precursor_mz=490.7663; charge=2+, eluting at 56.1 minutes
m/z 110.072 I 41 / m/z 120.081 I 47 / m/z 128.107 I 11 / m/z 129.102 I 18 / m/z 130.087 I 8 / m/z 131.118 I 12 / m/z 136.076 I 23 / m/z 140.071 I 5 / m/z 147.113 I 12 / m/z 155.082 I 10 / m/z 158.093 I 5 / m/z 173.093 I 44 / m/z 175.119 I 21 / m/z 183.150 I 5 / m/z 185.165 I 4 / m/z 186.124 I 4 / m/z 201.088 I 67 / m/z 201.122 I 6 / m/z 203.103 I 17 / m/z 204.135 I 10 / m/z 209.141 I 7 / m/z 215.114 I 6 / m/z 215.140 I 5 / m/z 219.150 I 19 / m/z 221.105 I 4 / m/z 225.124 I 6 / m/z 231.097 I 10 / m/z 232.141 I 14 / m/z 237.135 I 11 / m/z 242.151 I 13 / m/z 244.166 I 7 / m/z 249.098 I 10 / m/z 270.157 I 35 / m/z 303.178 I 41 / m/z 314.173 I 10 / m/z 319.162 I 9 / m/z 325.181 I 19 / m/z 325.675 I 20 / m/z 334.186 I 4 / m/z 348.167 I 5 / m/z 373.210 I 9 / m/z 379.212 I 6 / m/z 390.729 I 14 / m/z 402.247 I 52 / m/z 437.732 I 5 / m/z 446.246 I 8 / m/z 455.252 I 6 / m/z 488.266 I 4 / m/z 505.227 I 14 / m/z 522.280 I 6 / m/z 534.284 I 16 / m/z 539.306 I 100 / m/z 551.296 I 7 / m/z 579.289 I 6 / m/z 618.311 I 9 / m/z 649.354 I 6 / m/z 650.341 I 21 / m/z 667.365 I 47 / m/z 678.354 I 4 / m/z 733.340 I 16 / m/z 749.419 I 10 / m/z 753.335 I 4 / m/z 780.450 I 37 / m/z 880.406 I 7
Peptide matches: {"AELQHVAGR": "secure"}
Elemental formula: C41H69N15O13 | Calculated mass: 979.5199 Da | Precursor mass error: -1.9 ppm | Intensity explained: 63% | Cleavages seen: 8 of 8 | Peptide ends: one end was not made by the enzyme
Fragment matches:
m/z 175.119: y1+
m/z 232.141: y2+
m/z 303.178: y3+
m/z 402.247: y4+
m/z 539.306: y5+
m/z 270.157: y5++
m/z 667.365: y6+
m/z 334.186: y6++
m/z 780.450: y7+
m/z 390.729: y7++
m/z 455.252: y8++
m/z 201.088: b2+
m/z 314.173: b3+
m/z 579.289: b5+
m/z 678.354: b6+
m/z 158.093: y1-NH3+
m/z 215.114: y2-NH3+
m/z 522.280: y5-NH3+
m/z 650.341: y6-NH3+
m/z 325.675: y6-NH3++
m/z 446.246: y8-H2O++
m/z 173.093: a2+
m/z 551.296: a5+
m/z 209.141: int(HV-CO)
m/z 237.135: int(HV)
m/z 242.151: int(LQ)
m/z 379.212: int(LQH)
m/z 110.072: imm H

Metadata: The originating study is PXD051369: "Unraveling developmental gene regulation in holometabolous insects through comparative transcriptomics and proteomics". Organism(s): Bombyx mori. Recorded for this sample: material: whole animal; time: pupa, day 3 post-pupation; stage: pupa. The protease here was trypsin. Spectra from Orbitrap Exploris 480, fragmentation method HCD.